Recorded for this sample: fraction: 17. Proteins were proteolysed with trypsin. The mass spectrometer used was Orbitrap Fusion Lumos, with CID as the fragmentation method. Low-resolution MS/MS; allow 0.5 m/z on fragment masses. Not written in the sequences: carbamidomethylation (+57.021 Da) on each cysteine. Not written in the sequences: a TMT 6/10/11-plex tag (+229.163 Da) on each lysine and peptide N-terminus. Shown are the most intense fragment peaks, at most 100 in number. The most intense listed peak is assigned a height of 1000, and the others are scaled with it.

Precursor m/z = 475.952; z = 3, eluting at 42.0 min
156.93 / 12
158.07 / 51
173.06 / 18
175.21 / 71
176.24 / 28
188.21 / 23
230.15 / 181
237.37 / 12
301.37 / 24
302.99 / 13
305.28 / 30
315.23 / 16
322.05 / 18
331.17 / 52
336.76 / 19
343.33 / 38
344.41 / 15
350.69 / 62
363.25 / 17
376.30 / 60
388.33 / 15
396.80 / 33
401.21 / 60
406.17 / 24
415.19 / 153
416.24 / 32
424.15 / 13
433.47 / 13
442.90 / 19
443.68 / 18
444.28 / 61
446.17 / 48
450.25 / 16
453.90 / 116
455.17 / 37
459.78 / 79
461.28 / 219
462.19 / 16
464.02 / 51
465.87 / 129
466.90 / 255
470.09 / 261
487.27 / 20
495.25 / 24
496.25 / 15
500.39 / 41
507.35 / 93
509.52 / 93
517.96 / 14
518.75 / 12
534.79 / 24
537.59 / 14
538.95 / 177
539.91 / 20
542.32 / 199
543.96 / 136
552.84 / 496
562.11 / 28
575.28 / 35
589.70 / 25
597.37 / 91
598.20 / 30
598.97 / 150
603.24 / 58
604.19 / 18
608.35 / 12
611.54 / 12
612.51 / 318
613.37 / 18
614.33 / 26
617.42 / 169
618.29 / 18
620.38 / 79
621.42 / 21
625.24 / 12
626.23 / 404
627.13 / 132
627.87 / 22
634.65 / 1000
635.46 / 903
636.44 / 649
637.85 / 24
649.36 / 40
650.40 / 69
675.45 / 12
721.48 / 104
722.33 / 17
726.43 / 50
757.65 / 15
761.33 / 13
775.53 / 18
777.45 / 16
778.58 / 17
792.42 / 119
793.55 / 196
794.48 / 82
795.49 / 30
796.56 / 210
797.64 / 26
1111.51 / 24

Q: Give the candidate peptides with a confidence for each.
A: LKETSSFR 99%

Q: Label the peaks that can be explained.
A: y1 (175.21) | y5 (597.37) | y6 (726.43) | y7^2+ (542.32) | b1 (343.33) | b3^2+ (415.19) | b4^2+ (465.87) | b5^2+ (509.52) | b6^2+ (552.84) | b7^2+ (626.23) | y1-NH3 (158.07) | b6-H2O^2+ (543.96) | b7-H2O^2+ (617.42) | p-H2O^3+ (470.09) | y5 13C (598.20)

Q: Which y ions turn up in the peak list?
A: y1, y5, y6 and y7.

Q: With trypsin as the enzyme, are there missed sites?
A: Total missed: 1 (after K2).

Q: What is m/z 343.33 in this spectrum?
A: At m/z 343.33: b1, corresponding to the first residue (L), charge 1+.

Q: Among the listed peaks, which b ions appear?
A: b1, b3, b4, b5, b6 and b7.